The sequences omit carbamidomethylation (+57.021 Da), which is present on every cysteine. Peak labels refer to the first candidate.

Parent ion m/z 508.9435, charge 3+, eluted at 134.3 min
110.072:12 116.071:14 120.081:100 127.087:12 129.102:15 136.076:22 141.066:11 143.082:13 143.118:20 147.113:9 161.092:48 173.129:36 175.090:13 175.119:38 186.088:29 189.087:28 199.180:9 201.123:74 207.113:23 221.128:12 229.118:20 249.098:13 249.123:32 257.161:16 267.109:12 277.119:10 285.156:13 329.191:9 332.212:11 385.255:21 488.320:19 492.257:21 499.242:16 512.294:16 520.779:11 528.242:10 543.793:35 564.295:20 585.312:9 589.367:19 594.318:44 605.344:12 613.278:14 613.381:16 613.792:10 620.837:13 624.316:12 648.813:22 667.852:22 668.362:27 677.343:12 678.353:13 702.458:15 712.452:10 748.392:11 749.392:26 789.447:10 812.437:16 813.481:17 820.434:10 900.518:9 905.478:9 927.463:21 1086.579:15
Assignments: 175.119 [y1] | 512.294 [y4] | 812.437 [y8] | 927.463 [y9] | 520.779 [y10++] | 564.295 [y11++] | 620.837 [y12++] | 186.088 [b3] | 285.156 [b4] | 257.161 [a4] | 110.072 [immonium H]
Sequence: GGAVLSLDGSGVSLHR
Chance of being right: 90%
Chemical formula: C64H109N21O22 | Explained intensity: 16%

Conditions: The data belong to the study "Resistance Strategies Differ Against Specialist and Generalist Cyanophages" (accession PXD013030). The sample: organism: Synechococcus; treatment: cyanophage infection. Enzyme used for proteolysis: trypsin. Setup: Q Exactive, HCD.